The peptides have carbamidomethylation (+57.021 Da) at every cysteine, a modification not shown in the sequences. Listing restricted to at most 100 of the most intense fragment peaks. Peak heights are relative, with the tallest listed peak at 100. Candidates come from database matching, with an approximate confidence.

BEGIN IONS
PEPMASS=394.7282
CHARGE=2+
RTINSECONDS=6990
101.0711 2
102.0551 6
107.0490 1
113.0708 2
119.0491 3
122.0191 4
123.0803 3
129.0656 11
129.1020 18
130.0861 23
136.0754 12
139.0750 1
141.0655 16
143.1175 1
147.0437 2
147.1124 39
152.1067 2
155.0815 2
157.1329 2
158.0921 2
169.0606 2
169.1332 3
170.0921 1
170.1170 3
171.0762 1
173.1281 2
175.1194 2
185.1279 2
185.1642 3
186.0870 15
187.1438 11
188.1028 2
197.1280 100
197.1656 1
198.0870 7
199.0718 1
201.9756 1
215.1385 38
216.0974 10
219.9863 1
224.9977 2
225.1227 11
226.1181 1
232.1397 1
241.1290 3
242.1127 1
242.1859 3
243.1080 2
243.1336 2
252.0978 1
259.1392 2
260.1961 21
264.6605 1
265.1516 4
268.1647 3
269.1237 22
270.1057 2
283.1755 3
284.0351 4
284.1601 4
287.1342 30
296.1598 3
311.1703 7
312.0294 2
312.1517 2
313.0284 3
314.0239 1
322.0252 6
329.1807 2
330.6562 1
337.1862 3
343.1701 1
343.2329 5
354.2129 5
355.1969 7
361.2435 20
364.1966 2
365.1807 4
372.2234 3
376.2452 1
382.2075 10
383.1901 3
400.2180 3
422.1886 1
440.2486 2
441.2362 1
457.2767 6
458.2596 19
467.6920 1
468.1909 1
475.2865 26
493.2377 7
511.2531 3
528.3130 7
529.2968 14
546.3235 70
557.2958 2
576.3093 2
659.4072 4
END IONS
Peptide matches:
#1 ELANTIK [high]
Theoretical neutral mass: 787.4440 Da
Mass error: -2.7 ppm
Explained intensity: 60%
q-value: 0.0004
Protein match: Protein S100-A12 (S100A12, P80511)
Neutral mass: 787.442 Da
Order not shown by the fragments: none
Labelled peaks:
- a1, 102.0551
- y1-H2O, 129.1020
- y1-NH3, 130.0861
- y1, 147.1124
- int LA-CO, 157.1329
- int AN-CO, 158.0921
- int LA, 185.1279
- int AN, 186.0870
- int NT-CO, 188.1028
- int NT-H2O, 198.0870
- a2, 215.1385
- int NT, 216.0974
- b2-H2O, 225.1227
- y2-H2O, 242.1859
- b2, 243.1336
- y2, 260.1961
- y5-H2O 2+, 264.6605
- y5-NH3 2+, 265.1516
- int ANT-H2O, 269.1237
- int ANT, 287.1342
- b3-H2O, 296.1598
- int NTI-H2O, 311.1703
- int NTI, 329.1807
- y3-H2O, 343.2329
- y3, 361.2435
- int LANT, 400.2180
- y4-H2O, 457.2767
- y4-NH3, 458.2596
- y4, 475.2865
- b5-H2O, 511.2531
- y5-H2O, 528.3130
- y5-NH3, 529.2968
- y5, 546.3235
- y6, 659.4072

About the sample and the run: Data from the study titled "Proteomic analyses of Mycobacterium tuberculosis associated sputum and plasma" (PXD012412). Organisms in this study: Mycobacterium tuberculosis and Homo sapiens. Experimental condition: extract: FASP tryptic digest. Protein cleavage by trypsin. The peptide ions were fragmented by HCD; the mass spectrometer was Q Exactive.